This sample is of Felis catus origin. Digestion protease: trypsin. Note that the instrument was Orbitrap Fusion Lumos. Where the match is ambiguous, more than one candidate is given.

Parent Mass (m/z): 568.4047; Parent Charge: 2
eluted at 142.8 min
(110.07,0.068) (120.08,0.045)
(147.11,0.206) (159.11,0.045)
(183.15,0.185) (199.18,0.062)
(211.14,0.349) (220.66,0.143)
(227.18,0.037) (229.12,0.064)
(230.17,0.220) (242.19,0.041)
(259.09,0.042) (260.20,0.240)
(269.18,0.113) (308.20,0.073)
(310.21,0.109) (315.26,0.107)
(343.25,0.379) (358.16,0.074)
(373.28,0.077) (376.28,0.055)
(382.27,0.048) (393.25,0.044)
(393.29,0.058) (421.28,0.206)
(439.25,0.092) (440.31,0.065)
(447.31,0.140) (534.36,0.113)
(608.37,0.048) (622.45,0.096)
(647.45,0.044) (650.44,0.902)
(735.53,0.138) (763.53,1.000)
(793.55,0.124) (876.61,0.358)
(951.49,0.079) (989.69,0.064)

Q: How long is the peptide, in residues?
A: It has 8 residues.

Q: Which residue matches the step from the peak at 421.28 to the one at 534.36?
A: The peaks are 113.08 apart, matching leucine or isoleucine (L/I) with residue mass 113.08.

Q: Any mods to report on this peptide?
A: Yes, list a TMT 6/10/11-plex tag on K8.

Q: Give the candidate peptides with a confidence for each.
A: LPPLILLK(+229.16) (98%)

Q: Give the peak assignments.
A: 183.15 is a2; 211.14 is b2; 230.17 is tag ion; 308.20 is b3; 376.28 is y1; 393.29 is a4; 421.28 is b4; 534.36 is b5; 647.45 is b6

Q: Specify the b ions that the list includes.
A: b2, b3, b4, b5 and b6.

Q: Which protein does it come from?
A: Serpin domain-containing protein (SERPINF2, A0ABI8AJH7), residues 52 to 59.

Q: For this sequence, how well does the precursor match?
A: +0.5 ppm, based on a calculated m/z of 568.4044.

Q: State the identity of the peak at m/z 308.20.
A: The m/z 308.20 peak is b3, meaning the first 3 residues (LPP), charge 1+.